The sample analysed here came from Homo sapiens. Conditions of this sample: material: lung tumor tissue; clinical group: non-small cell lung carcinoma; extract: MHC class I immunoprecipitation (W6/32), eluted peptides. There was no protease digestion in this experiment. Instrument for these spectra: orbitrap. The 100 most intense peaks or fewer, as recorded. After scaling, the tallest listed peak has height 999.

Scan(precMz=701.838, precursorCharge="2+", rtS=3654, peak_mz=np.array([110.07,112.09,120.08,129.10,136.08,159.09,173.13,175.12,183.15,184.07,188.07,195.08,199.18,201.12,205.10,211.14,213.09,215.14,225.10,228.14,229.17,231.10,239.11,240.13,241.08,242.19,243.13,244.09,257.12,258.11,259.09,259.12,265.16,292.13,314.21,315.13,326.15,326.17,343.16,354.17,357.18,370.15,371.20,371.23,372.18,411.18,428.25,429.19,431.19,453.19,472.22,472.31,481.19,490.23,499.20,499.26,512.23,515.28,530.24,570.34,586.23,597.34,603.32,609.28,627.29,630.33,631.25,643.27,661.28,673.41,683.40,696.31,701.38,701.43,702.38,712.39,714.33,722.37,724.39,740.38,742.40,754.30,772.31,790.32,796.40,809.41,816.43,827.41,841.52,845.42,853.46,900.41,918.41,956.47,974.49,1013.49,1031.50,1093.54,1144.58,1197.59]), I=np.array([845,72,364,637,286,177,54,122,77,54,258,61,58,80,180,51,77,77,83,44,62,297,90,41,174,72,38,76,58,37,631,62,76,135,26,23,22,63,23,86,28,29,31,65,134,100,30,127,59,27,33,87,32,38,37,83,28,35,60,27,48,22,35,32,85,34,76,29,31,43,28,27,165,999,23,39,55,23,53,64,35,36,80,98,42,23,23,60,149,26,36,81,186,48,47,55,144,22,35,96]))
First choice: EEILKEMTHSW (99%)
PTMs: none | Chemical formula: C62H95N15O20S | Monoisotopic mass: 1401.6599 Da
Peak labels:
imm. H: 110.07
b2: 259.09
a2: 231.10
y7: 918.41
y1: 205.10
imm. W: 159.09
b2-H2O: 241.08
y8: 1031.50
y2: 292.13
b3: 372.18
y3: 429.19
y3-H2O: 411.18
y6: 790.32
internal-TH: 239.11
b3-H2O: 354.17
internal-HS: 225.10
y7-H2O: 900.41
y6-H2O: 772.31
internal-EI-CO: 215.14
internal-LK: 242.19
internal-LKE: 371.23
y4: 530.24
y8-H2O: 1013.49
b6-H2O: 724.39
b8-H2O: 956.47
b8: 974.49
internal-KEMT: 490.23
internal-EI: 243.13
internal-EMTH: 499.20
b6: 742.40
y9: 1144.58
y5: 661.28
y5-H2O: 643.27
internal-MTH: 370.15
y4-H2O: 512.23
b9-H2O: 1093.54
internal-THS: 326.15